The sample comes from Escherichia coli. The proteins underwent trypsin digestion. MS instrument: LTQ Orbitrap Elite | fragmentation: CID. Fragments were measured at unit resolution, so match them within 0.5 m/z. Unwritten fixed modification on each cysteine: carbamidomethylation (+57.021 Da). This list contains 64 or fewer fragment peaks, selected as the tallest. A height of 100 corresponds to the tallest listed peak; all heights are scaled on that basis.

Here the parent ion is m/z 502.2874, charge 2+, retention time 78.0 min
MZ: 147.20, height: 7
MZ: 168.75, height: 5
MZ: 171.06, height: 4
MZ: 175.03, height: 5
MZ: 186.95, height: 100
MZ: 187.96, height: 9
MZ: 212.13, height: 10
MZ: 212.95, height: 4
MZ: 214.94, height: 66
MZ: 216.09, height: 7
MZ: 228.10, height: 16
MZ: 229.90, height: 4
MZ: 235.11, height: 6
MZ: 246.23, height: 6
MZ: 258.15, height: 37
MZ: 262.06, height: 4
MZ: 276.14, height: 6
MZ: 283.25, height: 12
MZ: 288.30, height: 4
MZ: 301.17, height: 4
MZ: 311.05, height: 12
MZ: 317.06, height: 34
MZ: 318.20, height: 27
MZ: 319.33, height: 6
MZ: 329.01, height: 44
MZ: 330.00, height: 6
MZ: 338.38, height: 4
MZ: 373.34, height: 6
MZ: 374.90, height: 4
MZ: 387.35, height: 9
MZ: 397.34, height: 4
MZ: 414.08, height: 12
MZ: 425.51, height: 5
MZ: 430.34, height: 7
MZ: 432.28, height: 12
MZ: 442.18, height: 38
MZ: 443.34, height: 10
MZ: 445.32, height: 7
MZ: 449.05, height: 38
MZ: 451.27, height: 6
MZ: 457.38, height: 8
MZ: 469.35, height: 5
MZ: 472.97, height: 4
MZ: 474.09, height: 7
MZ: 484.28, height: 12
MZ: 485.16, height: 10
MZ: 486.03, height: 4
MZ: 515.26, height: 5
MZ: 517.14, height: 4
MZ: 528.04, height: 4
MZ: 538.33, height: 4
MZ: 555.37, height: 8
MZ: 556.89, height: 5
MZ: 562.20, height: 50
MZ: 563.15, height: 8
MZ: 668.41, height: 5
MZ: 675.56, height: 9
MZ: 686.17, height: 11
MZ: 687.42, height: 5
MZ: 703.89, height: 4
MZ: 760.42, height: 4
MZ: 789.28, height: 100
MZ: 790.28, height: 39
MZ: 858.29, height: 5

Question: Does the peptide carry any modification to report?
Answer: The answer is no.

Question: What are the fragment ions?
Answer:
186.95  a(2)
789.28  y(7)
214.94  b(2)
562.20  y(5)
329.01  b(3)
790.28  y(7) iso1
449.05  y(4)
442.18  b(4)
311.05  b(3)-H2O
414.08  a(4)
686.17  b(6)
443.34  b(4) iso1
555.37  b(5)
563.15  y(5) iso1
668.41  b(6)-H2O
538.33  b(5)-NH3

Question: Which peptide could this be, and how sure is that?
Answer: TLNIIMGNK (confident)

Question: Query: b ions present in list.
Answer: b2, b3, b4, b5 and b6.

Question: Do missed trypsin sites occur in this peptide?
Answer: No missed cleavages.

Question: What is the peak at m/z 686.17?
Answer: m/z 686.17 is due to b(6), that is, the first 6 residues (TLNIIM), charge 1+.